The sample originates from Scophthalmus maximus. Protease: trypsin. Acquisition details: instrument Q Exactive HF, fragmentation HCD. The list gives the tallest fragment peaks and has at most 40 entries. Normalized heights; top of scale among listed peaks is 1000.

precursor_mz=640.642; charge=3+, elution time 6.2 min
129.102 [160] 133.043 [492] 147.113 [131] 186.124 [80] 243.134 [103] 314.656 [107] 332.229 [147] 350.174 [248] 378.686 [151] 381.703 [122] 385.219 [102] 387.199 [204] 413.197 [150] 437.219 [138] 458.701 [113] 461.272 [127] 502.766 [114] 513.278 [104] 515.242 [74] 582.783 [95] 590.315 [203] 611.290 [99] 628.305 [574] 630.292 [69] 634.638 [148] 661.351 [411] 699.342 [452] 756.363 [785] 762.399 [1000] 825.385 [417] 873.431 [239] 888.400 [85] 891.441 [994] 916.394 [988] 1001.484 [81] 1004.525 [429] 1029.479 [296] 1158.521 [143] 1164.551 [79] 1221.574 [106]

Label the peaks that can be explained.
y1 +K 147.11, y3 +GK 332.23, y4 +E 461.27, y5 +E 590.32, y6 +A 661.35, y7 +T 762.40, y7²⁺ 381.70, y8 +E 891.44, y9 +L 1004.53, y9²⁺ 502.77, y10 +C[+57.0215] 1164.55, y10²⁺ 582.78, y11 +G 1221.57, y11²⁺ 611.29, b3 +RVE 385.22, b4 +Q 513.28, b5 +D 628.31, b5²⁺ 314.66, b6 +A 699.34, b6²⁺ 350.17, b7 +G 756.36, b7²⁺ 378.69, b8 +C[+57.0215] 916.39, b8²⁺ 458.70, b9 +L 1029.48, b9²⁺ 515.24, b10 +E 1158.52, b11²⁺ +T 630.29, y1-H2O 129.10, y8-H2O 873.43, y8-H2O²⁺ 437.22, a8 888.40, a9 1001.48, precursor-H2O³⁺ 634.64, int(GK) 186.12, int(LE) 243.13, imm(C(cam)) 133.04

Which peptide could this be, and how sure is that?
RVEQDAGC[+57.0215]LETAEEGKK
Estimated confidence: 0.99

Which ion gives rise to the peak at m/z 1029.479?
The signal at m/z 1029.479 corresponds to b9, namely the first 9 residues (RVEQDAGCL), charge 1+.

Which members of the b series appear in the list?
b3, b4, b5, b6, b7, b8, b9, b10 and b11.